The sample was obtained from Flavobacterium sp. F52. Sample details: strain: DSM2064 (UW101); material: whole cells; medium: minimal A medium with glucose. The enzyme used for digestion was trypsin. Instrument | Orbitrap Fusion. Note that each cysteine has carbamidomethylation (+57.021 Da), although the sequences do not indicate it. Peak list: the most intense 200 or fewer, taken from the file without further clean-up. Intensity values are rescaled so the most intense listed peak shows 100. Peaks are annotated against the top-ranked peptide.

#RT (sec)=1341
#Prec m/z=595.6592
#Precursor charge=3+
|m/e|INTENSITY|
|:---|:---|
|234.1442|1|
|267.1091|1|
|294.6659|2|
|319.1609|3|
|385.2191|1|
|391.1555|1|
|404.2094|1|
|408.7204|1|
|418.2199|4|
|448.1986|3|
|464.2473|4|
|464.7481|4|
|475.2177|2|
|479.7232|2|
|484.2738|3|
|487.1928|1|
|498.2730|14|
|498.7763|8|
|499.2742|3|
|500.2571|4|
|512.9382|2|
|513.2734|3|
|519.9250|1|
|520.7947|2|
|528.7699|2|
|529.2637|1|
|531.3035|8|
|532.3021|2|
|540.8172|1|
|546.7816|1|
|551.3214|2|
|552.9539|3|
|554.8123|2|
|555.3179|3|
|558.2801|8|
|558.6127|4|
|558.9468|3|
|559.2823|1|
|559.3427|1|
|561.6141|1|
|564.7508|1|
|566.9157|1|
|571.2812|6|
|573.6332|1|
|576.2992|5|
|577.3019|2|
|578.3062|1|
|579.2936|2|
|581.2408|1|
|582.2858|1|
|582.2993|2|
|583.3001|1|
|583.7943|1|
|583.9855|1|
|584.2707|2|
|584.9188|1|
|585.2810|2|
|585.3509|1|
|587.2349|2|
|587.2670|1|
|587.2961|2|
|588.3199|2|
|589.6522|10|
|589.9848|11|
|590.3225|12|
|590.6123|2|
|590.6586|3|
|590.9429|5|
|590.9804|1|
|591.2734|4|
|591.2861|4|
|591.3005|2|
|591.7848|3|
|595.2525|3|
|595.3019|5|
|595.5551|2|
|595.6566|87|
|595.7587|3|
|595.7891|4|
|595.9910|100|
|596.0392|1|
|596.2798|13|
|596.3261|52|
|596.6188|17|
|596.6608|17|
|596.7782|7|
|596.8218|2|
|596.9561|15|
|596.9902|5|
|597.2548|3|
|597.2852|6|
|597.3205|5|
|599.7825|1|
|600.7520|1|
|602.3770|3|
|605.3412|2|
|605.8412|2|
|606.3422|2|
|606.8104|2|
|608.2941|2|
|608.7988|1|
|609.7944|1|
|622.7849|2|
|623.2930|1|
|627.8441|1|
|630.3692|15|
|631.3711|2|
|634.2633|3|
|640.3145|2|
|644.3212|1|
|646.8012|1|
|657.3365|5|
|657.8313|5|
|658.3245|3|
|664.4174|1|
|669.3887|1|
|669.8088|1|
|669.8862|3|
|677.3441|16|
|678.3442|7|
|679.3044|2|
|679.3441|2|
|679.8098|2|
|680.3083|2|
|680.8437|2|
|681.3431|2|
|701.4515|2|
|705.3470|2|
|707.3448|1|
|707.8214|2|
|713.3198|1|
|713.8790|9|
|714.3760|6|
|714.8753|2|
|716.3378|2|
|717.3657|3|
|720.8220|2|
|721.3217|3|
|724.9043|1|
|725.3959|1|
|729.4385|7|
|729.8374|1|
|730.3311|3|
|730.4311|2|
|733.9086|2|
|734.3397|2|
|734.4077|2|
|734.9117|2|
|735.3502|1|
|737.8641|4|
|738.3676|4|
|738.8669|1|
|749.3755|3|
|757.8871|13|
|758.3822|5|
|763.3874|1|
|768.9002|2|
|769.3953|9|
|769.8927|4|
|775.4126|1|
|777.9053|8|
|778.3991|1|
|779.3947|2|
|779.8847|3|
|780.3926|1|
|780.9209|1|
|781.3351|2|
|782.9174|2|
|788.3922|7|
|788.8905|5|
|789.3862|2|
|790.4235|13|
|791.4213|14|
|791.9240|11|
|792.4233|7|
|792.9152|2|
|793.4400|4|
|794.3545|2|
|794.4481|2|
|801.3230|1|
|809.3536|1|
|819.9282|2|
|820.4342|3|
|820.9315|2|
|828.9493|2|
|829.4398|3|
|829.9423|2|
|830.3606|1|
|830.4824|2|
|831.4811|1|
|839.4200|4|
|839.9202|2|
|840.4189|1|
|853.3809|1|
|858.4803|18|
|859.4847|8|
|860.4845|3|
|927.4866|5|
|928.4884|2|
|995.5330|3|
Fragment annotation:
319.1609 → y3
448.1986 → y4
576.2992 → y5
677.3441 → y6
790.4235 → y7
927.4866 → y8
464.2473 → y8 2+
528.7699 → y9 2+
627.8441 → y11 2+
418.2199 → b3
531.3035 → b4
630.3692 → b5
729.4385 → b6
858.4803 → b7
995.5330 → b8
498.2730 → b8 2+
554.8123 → b9 2+
605.3412 → b10 2+
669.3887 → b11 2+
733.9086 → b12 2+
791.4213 → b13 2+
819.9282 → b14 2+
558.2801 → y5-H2O
724.9043 → b12-H2O 2+
725.3959 → b12-NH3 2+
782.9174 → b13-NH3 2+
602.3770 → a5
830.4824 → a7
589.6522 → prec-H2O 3+
595.6566 → prec 3+
267.1091 → EH internal
464.7481 → y8 2+ iso1
498.7763 → b8 2+ iso1
499.2742 → b8 2+ iso2
532.3021 → b4 iso1
555.3179 → b9 2+ iso1
559.2823 → y5-H2O iso1
577.3019 → y5 iso1
578.3062 → y5 iso2
589.9848 → prec-H2O 3+ iso1
590.3225 → prec-H2O 3+ iso2
590.6586 → prec-H2O 3+ iso3
595.9910 → prec 3+ iso1
596.3261 → prec 3+ iso2
596.6608 → prec 3+ iso3
631.3711 → b5 iso1
678.3442 → y6 iso1
679.3441 → y6 iso2
734.4077 → b12 2+ iso1
734.9117 → b12 2+ iso2
791.9240 → b13 2+ iso1
792.4233 → b13 2+ iso2
820.4342 → b14 2+ iso1
820.9315 → b14 2+ iso2
831.4811 → a7 iso1
859.4847 → b7 iso1
860.4845 → b7 iso2
928.4884 → y8 iso1
Peptide candidates:
* RFNLVVEHITKEN[+0.9840]GK | 98%
Modified residues: deamidation on N13
Elemental formula: C79H129N23O24
Calculated mass: 1783.9581 Da
Error: -1.3 ppm
Share of listed intensity explained: 57%
Measured neutral mass: 1783.956 Da